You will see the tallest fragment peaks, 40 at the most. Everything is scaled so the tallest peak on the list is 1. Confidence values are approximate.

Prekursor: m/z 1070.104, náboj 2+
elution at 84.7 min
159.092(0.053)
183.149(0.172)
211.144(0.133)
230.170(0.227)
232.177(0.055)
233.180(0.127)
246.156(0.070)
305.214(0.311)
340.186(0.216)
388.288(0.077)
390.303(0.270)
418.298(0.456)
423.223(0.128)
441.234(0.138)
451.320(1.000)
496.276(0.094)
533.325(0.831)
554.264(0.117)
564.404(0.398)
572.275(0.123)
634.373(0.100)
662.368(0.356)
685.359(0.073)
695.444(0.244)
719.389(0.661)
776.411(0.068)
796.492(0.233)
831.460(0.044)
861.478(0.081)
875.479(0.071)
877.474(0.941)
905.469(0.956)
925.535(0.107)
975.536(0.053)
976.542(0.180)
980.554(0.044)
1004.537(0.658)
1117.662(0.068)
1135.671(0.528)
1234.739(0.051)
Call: [TMTpro]-LDEGWVPLETMIK[TMTpro]
Match confidence: confident
Cleavages seen: 11 of 12 | Precursor neutral mass: 2138.193 Da
What each peak is: y_1 = 451.32, b_5 = 905.47, a_5 = 877.47, b_2 = 533.33, b_4 = 719.39, b_6 = 1004.54, y_7 = 1135.67, b_1 = 418.30, y_2 = 564.40, b_3 = 662.37, whole tag = 305.21, a_1 = 390.30, y_3 = 695.44, y_4 = 796.49, int(PLE) = 340.19, a_6 = 976.54, int(PL-CO) = 183.15, int(PLET) = 441.23, int(PL) = 211.14, int(PLETM) = 572.28, y_5 = 925.54, a_3 = 634.37, int(PLETMI) = 685.36, y_7-H2O = 1117.66, immonium W = 159.09, y_8 = 1234.74

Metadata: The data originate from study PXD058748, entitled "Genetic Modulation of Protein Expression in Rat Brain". Sample organism: Rattus norvegicus. Protein digestion was performed with trypsin. Spectra from Orbitrap Fusion, fragmentation method HCD.